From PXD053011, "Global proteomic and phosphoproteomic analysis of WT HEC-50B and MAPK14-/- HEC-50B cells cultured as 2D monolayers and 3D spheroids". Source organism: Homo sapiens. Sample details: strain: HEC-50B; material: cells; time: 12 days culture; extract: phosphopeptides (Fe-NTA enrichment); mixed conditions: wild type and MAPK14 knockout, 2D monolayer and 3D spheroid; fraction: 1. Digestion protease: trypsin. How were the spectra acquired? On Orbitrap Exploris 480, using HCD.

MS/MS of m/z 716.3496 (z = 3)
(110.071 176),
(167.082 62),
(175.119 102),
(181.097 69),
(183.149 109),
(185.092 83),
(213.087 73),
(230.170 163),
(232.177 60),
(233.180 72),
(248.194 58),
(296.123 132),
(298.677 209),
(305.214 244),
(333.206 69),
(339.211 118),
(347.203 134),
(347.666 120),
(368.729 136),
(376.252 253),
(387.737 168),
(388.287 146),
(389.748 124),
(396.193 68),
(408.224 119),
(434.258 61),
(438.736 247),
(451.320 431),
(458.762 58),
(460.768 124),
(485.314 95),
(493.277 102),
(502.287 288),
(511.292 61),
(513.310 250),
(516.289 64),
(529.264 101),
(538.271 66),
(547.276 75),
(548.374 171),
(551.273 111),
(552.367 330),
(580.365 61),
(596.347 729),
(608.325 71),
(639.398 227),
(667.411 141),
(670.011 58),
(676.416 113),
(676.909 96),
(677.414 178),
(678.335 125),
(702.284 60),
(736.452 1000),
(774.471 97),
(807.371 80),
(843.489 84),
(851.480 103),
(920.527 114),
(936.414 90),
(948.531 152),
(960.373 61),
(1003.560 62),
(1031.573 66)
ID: (+304.21)-AHT(+79.97)PLNT(+79.97)PDPSTK(+304.21)
Conf.: almost certain, 99%
Mods: a TMTpro tag on the N-terminus, phosphorylation on T3, phosphorylation on T7 and a TMTpro tag on K13 | Molecular formula: C75[13C]14H147N19[15N]4O33P2 | Calculated mass: 2146.0358 Da | Mass error: -4.1 ppm | Protein: Histone-lysine N-methyltransferase SETD2 (SETD2, Q9BYW2) | Taxon: Homo sapiens | Order taken from the database: L5-T7
Identified fragments: y1 at 451.32; y2 at 552.37; y3 at 639.40; y4 at 736.45; y4++ at 368.73; y5 at 851.48; y6 at 948.53; b1 at 376.25; b2 at 513.31; b3++ at 347.67; b4++ at 396.19; y7-H3PO4 at 1031.57; y7-H3PO4++ at 516.29; b3-H3PO4 at 596.35; b3-H3PO4++ at 298.68; b4-H3PO4++ at 347.20; b6-H3PO4 at 920.53; b6-H3PO4++ at 460.77; b7-H3PO4++ at 551.27; a2 at 485.31; internal-PS-H2O at 167.08; internal-PS at 185.09; internal-PD at 213.09; Imm-H at 110.07; cleaved tag at 305.21